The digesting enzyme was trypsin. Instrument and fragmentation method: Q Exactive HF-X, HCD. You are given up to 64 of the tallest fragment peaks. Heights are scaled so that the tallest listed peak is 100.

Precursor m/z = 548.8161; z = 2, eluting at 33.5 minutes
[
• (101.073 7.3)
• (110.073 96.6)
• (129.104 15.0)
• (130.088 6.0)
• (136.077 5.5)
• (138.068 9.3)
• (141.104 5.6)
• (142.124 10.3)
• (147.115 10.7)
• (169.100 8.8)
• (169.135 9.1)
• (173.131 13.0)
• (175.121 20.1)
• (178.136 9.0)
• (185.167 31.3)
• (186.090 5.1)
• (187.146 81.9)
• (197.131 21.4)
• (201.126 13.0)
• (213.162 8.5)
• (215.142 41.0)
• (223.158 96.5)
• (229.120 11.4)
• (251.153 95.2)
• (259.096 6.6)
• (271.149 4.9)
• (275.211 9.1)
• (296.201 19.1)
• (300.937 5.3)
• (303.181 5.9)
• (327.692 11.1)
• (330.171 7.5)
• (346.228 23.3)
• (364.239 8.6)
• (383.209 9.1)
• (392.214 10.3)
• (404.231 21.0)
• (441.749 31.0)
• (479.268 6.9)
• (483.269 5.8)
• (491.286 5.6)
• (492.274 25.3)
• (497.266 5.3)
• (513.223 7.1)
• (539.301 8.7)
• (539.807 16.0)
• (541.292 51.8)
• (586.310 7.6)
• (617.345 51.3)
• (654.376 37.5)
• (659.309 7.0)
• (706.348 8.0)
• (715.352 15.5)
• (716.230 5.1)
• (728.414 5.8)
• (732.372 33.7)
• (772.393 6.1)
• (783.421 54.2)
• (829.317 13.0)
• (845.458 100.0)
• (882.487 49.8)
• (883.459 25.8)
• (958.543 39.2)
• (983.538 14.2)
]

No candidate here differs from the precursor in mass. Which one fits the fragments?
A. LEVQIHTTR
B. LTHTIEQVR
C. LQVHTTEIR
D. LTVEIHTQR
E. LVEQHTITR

D, peptide LTVEIHTQR.

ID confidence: almost certain
Fragment assignments: 101.073 (imm(Q)); 110.073 (imm(H)); 173.131 (internal TV-CO); 175.121 (y1+); 187.146 (a2+); 197.131 (b2-H2O+); 201.126 (internal TV); 215.142 (b2+); 229.120 (internal VE); 271.149 (y4++); 296.201 (b3-H2O+); 303.181 (y2+); 327.692 (y5++); 330.171 (internal TVE); 383.209 (y6-H2O++); 392.214 (y6++); 404.231 (y3+); 441.749 (y7++); 483.269 (y8-H2O++); 492.274 (y8++); 539.807 (prec-H2O++); 541.292 (y4+); 654.376 (y5+); 783.421 (y6+); 882.487 (y7+); 983.538 (y8+)
Looks chimeric with: HLIDGTGNLR/2 at m/z 548.31, with 251.153 (b2+); 364.239 (b3+); 479.268 (b4+); 617.345 (y6+); 732.372 (y7+); 845.458 (y8+); 958.543 (y9+)